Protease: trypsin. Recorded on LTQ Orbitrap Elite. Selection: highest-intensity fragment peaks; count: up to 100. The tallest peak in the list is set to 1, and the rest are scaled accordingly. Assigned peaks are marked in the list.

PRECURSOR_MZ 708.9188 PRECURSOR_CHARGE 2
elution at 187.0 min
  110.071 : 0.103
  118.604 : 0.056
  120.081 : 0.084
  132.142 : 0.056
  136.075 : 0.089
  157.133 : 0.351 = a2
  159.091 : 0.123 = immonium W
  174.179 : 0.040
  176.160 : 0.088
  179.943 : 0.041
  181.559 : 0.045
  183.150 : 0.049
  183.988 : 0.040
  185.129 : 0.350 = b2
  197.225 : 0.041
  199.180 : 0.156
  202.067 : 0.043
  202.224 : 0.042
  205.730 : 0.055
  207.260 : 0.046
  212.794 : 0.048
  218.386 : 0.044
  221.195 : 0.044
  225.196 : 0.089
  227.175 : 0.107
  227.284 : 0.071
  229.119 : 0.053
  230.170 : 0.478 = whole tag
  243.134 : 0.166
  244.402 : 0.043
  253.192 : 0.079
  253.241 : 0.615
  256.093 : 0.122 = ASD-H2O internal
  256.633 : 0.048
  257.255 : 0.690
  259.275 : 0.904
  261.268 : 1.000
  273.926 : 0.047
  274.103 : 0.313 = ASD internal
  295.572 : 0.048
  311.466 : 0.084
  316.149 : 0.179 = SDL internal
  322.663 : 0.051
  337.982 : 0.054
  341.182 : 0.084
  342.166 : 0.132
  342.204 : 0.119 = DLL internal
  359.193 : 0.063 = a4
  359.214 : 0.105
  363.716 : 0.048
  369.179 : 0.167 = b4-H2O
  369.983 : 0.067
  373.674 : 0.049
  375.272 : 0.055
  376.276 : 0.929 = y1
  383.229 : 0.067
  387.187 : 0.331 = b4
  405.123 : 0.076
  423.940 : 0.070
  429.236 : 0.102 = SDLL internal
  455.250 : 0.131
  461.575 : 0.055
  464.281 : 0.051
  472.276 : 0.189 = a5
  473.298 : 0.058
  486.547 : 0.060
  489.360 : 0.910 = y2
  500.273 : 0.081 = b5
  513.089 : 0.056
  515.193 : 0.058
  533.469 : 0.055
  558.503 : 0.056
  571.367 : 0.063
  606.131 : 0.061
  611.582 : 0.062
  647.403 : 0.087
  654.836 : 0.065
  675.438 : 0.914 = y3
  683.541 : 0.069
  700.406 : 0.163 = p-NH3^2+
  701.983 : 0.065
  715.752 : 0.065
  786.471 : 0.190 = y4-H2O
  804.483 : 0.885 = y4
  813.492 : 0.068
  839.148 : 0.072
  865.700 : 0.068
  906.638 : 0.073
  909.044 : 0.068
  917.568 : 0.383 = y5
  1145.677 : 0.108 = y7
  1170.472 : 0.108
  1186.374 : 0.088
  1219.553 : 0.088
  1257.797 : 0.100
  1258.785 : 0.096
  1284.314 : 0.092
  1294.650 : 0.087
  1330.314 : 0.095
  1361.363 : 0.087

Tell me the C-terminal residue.
Lysine (K).

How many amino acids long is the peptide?
10 residues.

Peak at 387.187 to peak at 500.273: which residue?
The peaks are 113.086 apart, matching leucine or isoleucine (L/I) with residue mass 113.084.

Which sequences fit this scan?
1. LASDLLEWIK(tmt) (confidence 0.99)